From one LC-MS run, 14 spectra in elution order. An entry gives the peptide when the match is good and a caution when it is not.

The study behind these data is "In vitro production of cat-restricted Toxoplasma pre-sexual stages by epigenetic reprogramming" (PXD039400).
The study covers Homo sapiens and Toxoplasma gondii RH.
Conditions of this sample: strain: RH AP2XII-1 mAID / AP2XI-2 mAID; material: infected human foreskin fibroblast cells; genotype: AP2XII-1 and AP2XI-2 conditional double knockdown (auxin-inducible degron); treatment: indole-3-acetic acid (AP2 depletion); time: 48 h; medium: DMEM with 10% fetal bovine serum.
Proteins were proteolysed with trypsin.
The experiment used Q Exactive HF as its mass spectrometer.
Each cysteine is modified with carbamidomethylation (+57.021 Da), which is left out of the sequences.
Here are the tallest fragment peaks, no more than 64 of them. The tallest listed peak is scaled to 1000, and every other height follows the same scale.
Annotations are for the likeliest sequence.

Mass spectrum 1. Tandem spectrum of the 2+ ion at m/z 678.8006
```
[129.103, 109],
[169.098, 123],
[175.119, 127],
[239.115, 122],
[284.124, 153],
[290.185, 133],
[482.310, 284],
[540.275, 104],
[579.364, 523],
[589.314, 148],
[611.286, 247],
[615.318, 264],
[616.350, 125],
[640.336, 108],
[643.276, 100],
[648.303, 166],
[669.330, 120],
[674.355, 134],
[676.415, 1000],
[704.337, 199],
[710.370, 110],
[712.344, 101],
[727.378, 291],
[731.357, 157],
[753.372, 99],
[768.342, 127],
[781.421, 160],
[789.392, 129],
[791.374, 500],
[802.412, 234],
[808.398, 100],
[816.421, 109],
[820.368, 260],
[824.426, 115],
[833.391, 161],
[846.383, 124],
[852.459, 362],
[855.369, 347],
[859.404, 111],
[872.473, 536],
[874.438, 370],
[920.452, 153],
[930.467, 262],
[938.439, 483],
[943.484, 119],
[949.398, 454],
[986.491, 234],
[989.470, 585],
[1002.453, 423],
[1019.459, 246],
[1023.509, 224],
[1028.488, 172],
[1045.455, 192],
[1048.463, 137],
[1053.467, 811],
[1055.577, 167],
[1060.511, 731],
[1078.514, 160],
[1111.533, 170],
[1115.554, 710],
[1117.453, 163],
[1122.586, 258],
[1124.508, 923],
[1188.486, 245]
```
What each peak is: 1124.508 (y10-CH4SO), 1053.467 (y9-CH4SO), 791.374 (y7-CH4SO), 938.439 (y8-CH4SO), 1002.453 (y8), 855.369 (y7), 611.286 (y11-CH4SO++), 1188.486 (y10), 704.337 (y6-CH4SO), 1117.453 (y9), 589.314 (y5-CH4SO), 768.342 (y6), 175.119 (y1), 169.098 (b2), 643.276 (y11++)
Candidates:
1. APADFSDM(ox)M(ox)LAR 0.90
Mass error: +1.2 ppm | Explained intensity: 30%

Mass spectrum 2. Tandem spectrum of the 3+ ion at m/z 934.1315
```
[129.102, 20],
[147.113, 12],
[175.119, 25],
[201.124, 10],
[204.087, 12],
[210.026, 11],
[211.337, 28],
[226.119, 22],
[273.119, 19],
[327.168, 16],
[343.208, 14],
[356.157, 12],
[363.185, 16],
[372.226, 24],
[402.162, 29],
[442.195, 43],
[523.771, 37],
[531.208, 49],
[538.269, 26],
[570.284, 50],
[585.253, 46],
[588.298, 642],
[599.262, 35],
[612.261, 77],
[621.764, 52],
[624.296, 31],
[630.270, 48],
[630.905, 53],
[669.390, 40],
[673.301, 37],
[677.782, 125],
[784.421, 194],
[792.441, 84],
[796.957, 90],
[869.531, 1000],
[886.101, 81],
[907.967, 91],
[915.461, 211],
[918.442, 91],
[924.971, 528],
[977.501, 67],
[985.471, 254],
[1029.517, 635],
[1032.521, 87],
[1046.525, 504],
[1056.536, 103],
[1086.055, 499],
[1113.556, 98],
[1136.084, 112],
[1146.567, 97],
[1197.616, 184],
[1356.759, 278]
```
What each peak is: 588.298 (y6), 1029.517 (y21++), 1086.055 (y22++), 784.421 (y8), 1146.567 (b23-H2O++), 612.261 (b6-H2O), 570.284 (y6-H2O), 531.208 (b5), 630.270 (b6), 442.195 (int(PGATD)), 402.162 (b4), 226.119 (int(PGA)), 129.102 (y1-H2O), 273.119 (b3), 363.185 (y3), 327.168 (int(PGAT)), 147.113 (y1)
Candidates:
1. SGQEEVISGVARPYSQGAAEPVPGATDK 0.90
Mass error: +1.8 ppm | Explained intensity: 36%

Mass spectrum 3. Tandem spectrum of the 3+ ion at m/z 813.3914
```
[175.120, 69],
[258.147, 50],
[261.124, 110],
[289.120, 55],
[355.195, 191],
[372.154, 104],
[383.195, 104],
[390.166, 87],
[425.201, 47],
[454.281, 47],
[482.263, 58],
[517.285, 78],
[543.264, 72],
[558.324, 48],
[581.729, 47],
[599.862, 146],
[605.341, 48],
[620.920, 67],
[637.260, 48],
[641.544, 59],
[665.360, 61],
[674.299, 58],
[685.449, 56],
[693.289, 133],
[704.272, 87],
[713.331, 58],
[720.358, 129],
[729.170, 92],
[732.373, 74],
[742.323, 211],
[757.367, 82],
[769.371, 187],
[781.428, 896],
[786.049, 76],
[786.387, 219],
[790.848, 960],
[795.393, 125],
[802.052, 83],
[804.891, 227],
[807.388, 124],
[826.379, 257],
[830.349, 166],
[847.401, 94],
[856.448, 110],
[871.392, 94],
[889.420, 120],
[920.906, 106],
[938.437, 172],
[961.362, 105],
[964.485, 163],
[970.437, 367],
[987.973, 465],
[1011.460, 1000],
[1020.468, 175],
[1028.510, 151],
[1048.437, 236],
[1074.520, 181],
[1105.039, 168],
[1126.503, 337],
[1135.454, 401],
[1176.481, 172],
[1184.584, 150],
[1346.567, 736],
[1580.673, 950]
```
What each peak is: 1011.460 (y10), 790.848 (y15++), 1580.673 (y15), 1346.567 (y13), 970.437 (y18++), 1126.503 (y11), 826.379 (y8), 742.323 (y14++), 769.371 (y7), 938.437 (y18-CH4SO++), 1105.039 (y21++), 807.388 (precursor-H2O+++), 920.906 (y17++), 383.195 (b4-NH3), 847.401 (y16++), 543.264 (y5), 175.120 (y1), 482.263 (b5-NH3)
Candidates:
1. QTGIVVM(ox)LPHGYDGQGPEHSSGR 0.99
Mass error: +3.2 ppm | Explained intensity: 48%

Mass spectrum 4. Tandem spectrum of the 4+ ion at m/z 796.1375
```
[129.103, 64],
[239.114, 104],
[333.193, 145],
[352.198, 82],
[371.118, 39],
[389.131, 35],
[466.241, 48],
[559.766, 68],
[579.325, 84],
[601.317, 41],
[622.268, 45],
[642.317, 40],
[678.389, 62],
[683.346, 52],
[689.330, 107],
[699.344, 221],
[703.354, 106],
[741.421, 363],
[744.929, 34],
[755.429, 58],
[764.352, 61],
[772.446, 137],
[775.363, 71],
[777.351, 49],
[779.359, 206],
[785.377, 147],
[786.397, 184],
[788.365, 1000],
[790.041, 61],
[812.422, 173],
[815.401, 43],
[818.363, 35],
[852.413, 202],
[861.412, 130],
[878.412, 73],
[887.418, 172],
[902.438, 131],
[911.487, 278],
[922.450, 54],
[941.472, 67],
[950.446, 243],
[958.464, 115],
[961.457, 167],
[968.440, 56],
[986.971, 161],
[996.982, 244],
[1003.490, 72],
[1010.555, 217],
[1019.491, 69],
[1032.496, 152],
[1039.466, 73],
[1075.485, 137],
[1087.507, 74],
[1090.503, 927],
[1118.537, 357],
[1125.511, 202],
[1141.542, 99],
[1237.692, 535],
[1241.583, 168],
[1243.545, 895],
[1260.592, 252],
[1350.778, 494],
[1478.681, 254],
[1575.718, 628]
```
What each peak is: 788.365 (y14++), 1243.545 (b12-NH3), 1575.718 (y14), 1118.537 (b10), 1478.681 (b14), 1260.592 (b12), 996.982 (y18++), 950.446 (b27+++), 779.359 (y14-H2O++), 852.413 (b16++), 961.457 (y17++), 1032.496 (b19++), 333.193 (y2), 902.438 (b8), 689.330 (y6), 1003.490 (b9), 559.766 (b10++), 129.103 (y1-H2O), 601.317 (b5)
Candidates:
1. KEETLTAETDAAFAKPACESSVRPSGDWK 0.90
Mass error: +5.5 ppm | Explained intensity: 45%

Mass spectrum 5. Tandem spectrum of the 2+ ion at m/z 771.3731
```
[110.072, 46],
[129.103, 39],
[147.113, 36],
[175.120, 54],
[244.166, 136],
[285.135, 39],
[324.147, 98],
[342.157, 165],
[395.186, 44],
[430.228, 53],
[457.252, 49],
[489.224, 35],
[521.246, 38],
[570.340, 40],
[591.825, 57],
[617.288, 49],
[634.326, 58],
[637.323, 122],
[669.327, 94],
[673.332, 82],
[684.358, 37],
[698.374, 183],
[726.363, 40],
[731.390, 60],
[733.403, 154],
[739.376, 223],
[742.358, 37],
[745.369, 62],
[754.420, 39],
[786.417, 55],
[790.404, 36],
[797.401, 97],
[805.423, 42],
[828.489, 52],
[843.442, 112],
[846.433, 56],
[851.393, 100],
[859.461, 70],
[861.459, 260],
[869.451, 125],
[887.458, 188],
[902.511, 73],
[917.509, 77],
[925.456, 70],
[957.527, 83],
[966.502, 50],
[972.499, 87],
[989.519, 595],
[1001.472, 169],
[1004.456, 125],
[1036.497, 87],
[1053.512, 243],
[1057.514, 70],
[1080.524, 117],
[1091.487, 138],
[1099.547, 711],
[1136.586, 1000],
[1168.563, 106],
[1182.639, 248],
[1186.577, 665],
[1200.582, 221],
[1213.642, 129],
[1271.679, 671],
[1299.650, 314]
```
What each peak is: 1136.586 (y10-CH4SO), 989.519 (y9-CH4SO), 861.459 (y8-CH4SO), 1053.512 (y9), 1200.582 (y10), 342.157 (b3), 733.403 (y7-CH4SO), 1004.456 (b8-NH3), 637.323 (y11-CH4SO++), 324.147 (b3-H2O), 797.401 (y7), 669.327 (y11++), 1036.497 (y9-NH3), 925.456 (y8), 634.326 (y6), 175.120 (y1), 457.252 (y5-CH4SO), 617.288 (b5), 110.072 (imm. H), 570.340 (y6-CH4SO), 521.246 (y5), 489.224 (b4)
Candidates:
1. GFHFQQYIAM(ox)AGR 0.99
Mass error: +4.6 ppm | Explained intensity: 39%

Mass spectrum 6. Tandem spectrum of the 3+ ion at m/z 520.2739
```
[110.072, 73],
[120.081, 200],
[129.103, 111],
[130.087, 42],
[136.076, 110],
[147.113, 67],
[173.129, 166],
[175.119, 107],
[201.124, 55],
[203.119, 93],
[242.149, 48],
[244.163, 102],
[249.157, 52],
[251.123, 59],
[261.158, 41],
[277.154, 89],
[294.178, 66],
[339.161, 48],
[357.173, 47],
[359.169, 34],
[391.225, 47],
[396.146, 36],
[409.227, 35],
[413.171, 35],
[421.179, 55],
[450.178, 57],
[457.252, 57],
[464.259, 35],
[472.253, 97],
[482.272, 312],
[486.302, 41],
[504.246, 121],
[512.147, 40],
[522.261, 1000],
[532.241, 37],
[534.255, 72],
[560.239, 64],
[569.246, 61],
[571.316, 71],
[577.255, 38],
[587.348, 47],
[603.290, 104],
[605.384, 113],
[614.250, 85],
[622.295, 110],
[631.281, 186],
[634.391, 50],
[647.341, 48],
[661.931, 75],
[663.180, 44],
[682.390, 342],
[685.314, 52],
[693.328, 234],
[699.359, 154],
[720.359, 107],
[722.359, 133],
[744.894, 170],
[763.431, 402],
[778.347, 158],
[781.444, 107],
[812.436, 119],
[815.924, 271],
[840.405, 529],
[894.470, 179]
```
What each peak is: 763.431 (y7-H2O), 682.390 (y6), 482.272 (y4), 120.081 (imm. F), 631.281 (b7), 778.347 (b8), 129.103 (y1-H2O), 781.444 (y7), 603.290 (a7), 614.250 (b7-NH3), 110.072 (imm. H), 147.113 (y1), 391.225 (y7++), 130.087 (y1-NH3), 464.259 (y4-H2O)
Candidates:
1. APGSGNFFVSLPTHK 0.90
Mass error: +3.8 ppm | Explained intensity: 29%

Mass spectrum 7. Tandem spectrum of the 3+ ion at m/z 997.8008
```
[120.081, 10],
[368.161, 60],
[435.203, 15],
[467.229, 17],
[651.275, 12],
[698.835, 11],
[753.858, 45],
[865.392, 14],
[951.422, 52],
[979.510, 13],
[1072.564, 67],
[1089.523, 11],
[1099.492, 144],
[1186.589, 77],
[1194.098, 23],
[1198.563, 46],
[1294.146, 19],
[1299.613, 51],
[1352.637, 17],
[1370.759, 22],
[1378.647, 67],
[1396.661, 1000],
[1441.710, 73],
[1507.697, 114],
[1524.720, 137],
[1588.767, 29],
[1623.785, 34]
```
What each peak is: 1186.589 (y11), 1441.710 (y14), 1588.767 (y15), 1089.523 (y10), 120.081 (imm. F)
Candidates:
1. NDLCDVTASDAQIFPSAPADEGLQGFPR 0.60

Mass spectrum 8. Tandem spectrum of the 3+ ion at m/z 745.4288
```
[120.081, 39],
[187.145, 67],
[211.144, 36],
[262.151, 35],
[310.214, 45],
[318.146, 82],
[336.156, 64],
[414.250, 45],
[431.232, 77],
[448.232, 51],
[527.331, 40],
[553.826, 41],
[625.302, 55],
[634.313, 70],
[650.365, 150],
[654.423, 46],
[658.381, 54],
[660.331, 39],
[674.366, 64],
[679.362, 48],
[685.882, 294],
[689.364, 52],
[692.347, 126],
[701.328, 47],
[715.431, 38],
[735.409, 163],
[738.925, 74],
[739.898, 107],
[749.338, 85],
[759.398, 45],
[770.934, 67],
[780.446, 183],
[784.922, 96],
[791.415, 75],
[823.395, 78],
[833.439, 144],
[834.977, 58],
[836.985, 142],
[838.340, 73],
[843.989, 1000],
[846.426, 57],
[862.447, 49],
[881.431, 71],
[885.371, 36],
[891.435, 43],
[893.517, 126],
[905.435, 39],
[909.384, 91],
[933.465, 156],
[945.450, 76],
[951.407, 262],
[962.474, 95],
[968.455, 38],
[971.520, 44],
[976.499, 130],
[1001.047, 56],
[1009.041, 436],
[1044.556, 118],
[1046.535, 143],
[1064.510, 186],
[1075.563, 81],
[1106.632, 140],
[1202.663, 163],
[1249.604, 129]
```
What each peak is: 843.989 (y17++), 1106.632 (y11), 893.517 (y18++), 318.146 (b3-H2O), 431.232 (b4-H2O), 738.925 (y15++), 336.156 (b3), 834.977 (y17-H2O++), 310.214 (int(LVP)), 553.826 (y11++), 120.081 (imm. F)
Candidates:
1. SFTLVPIVVGDLRPSGHAAVAK 0.60

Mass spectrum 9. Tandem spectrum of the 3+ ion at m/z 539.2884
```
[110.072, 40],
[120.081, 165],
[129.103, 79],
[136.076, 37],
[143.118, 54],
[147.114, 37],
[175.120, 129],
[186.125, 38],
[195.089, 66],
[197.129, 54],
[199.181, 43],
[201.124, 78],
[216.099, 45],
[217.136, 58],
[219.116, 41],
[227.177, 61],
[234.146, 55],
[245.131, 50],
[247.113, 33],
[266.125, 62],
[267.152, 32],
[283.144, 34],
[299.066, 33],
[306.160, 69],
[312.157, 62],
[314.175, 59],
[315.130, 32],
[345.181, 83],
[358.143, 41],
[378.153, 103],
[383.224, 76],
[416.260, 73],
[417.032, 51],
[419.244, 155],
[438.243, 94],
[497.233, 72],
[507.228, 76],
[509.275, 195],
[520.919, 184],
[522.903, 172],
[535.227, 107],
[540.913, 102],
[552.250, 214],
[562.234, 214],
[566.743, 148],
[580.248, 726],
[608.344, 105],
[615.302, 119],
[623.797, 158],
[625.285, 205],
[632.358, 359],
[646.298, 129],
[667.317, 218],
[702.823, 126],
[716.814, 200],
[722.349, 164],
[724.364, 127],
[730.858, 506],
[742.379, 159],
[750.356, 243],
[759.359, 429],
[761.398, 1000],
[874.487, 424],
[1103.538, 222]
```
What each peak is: 761.398 (y6), 874.487 (y7), 632.358 (y5), 742.379 (b7), 419.244 (y3), 175.120 (y1), 724.364 (b7-H2O), 497.233 (b5-H2O), 306.160 (y2), 312.157 (b3-NH3), 216.099 (b2), 315.130 (int(EGQ))
Candidates:
1. NTLEGQVLENVLMR 0.99
Mass error: +2.1 ppm | Explained intensity: 28%

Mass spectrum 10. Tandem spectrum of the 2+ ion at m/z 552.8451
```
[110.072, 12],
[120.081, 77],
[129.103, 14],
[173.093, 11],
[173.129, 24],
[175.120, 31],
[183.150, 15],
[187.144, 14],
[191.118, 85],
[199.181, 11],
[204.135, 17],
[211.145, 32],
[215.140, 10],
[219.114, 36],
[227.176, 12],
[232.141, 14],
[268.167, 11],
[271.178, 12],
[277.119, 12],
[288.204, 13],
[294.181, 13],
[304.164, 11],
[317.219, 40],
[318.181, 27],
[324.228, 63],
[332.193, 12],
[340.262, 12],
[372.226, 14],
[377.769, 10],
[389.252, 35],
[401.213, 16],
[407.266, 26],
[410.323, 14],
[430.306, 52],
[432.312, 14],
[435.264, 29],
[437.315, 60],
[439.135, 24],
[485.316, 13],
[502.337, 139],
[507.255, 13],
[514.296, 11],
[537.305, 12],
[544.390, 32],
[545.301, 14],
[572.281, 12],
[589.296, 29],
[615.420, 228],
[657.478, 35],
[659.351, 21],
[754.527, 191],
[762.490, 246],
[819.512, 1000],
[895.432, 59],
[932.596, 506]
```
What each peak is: 819.512 (y7), 932.596 (y8), 762.490 (y6), 615.420 (y5), 502.337 (y4), 120.081 (imm. F), 389.252 (y3), 175.120 (y1), 318.181 (int(LGF)), 372.226 (y3-NH3), 187.144 (int(TL-CO)), 288.204 (y2), 271.178 (y2-NH3), 227.176 (int(LL)), 268.167 (b3-H2O), 199.181 (int(LL-CO)), 173.093 (b2), 215.140 (int(TL))
Candidates:
1. ATLGFLLTLR 0.99
Mass error: +4.9 ppm | Explained intensity: 69%

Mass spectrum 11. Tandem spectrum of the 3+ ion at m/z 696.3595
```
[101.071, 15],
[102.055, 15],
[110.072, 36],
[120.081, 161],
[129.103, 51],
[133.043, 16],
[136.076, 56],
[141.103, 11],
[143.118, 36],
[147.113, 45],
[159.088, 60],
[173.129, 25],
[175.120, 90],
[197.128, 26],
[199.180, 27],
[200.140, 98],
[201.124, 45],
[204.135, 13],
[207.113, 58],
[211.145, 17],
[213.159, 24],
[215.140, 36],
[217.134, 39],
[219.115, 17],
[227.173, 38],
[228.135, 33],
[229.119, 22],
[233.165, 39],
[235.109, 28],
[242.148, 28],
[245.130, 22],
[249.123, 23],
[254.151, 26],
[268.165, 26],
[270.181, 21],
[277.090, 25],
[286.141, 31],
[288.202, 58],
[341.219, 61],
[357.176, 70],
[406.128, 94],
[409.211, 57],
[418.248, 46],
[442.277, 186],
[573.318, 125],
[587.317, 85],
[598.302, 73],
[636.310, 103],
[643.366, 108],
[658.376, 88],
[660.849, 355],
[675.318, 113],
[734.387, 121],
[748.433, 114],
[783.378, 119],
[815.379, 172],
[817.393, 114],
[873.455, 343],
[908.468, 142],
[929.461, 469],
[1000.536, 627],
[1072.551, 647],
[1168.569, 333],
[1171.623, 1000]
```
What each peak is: 1171.623 (y10), 1072.551 (y9), 873.455 (y7), 120.081 (imm. F), 643.366 (y5), 200.140 (a2), 406.128 (int(EEM(ox))), 175.120 (y1), 357.176 (b3), 341.219 (int(GIVA)), 288.202 (y2), 418.248 (y3-NH3), 110.072 (imm. H), 228.135 (b2), 270.181 (int(GIV)), 101.071 (imm. Q), 102.055 (imm. E)
Candidates:
1. NLEEM(ox)IGIVAQTEAHFIR 0.90
Mass error: +2.4 ppm | Explained intensity: 40%

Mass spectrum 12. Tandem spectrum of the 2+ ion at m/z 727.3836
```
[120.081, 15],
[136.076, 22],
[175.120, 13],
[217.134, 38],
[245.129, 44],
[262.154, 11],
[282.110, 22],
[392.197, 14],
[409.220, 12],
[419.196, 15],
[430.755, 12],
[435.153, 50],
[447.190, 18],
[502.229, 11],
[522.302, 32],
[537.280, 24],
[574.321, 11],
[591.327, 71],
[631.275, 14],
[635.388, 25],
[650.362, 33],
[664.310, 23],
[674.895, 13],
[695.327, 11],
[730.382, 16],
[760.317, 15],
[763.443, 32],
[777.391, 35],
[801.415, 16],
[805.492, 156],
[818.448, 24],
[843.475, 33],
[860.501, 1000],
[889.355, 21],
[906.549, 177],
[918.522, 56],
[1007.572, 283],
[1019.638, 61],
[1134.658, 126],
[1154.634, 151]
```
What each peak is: 860.501 (y7), 1007.572 (y8), 1154.634 (y9), 245.129 (int(PF)), 217.134 (int(PF-CO)), 650.362 (y5), 843.475 (y7-NH3), 763.443 (y6), 537.280 (y4), 282.110 (b3-H2O), 447.190 (b4), 120.081 (imm. F), 419.196 (a4), 392.197 (int(PFF)), 175.120 (y1), 430.755 (y7++)
Candidates:
1. DSPFFPLLTNFR 0.90
Mass error: +8.6 ppm | Explained intensity: 63%

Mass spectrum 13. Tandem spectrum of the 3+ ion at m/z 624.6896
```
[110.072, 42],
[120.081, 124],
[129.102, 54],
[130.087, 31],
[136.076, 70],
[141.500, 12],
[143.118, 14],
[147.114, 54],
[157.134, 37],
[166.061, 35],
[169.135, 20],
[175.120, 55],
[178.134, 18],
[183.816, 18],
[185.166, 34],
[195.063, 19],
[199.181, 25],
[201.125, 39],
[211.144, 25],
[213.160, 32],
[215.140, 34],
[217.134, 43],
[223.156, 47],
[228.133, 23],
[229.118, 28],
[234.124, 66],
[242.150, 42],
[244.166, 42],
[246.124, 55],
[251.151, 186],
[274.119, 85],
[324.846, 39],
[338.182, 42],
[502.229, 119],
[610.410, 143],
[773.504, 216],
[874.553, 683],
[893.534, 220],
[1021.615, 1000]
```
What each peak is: 1021.615 (y8), 874.553 (y7), 773.504 (y6), 251.151 (b2), 120.081 (imm. F), 502.229 (int(SWLD)), 274.119 (int(SW)), 246.124 (int(SW-CO)), 129.102 (y1-H2O), 147.114 (y1), 223.156 (a2), 338.182 (b3), 110.072 (imm. H), 201.125 (int(LD-CO)), 130.087 (y1-NH3), 229.118 (int(LD)), 211.144 (int(PL))
Candidates:
1. LHSWLDVFTFRPLLK 0.90
Mass error: +0.6 ppm | Explained intensity: 73%

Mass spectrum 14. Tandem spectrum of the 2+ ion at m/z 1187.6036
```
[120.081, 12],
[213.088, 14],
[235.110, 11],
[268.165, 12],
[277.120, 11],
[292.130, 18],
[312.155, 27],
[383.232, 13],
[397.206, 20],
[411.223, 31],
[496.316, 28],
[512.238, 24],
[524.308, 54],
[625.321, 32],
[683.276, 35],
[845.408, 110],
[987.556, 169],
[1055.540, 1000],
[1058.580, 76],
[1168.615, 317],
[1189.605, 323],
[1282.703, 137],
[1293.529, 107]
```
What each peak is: 1055.540 (y9), 1168.615 (y10), 845.408 (y7), 524.308 (int(PDVVL)), 683.276 (b6), 625.321 (y5), 411.223 (int(PDVV)), 312.155 (int(PDV)), 512.238 (y4), 397.206 (y3), 292.130 (int(FSG)), 213.088 (int(PD)), 120.081 (imm. F), 268.165 (int(PLG)), 235.110 (a2), 277.120 (int(FE))
Candidates:
1. DFSGFEPDVVLLPLGYLDYSK 0.90
Mass error: +6.2 ppm | Explained intensity: 67%